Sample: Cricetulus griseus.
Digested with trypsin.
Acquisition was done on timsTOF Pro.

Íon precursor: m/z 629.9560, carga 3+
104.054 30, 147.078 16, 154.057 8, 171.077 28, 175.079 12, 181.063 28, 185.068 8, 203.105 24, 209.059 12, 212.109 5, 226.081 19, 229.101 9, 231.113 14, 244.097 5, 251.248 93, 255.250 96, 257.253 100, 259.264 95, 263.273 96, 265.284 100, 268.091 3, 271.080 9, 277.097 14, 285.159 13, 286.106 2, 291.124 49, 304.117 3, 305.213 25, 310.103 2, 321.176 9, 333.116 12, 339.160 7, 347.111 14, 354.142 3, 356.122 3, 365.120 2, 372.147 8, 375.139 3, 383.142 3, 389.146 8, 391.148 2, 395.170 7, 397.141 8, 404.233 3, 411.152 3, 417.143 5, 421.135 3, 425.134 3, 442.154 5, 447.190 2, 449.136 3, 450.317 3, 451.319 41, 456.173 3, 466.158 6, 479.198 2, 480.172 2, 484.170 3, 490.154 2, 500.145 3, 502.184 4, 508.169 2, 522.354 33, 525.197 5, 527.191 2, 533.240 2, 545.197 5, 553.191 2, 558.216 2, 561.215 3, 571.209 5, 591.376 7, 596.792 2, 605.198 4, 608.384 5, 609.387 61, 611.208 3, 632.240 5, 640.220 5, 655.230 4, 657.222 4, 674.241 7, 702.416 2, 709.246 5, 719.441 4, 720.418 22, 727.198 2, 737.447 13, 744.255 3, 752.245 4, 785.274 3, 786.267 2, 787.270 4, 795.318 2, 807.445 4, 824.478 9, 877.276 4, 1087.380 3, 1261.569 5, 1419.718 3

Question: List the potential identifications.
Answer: [Acetyl]-MENQESTDSSQSAK[TMTpro] [confident, 99%]

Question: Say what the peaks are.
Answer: 451.319 y1 | 522.354 y2 | 609.387 y3 | 737.447 y4 | 824.478 y5 | 417.143 b3 | 545.197 b4 | 674.241 b5 | 591.376 y3-H2O | 719.441 y4-H2O | 720.418 y4-NH3 | 807.445 y5-NH3 | 404.233 y5-NH3²⁺ | 527.191 b4-H2O | 657.222 b5-NH3 | 744.255 b6-NH3 | 389.146 a3 | 104.054 imm. M | 305.213 intact tag

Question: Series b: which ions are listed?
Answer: b3, b4 and b5.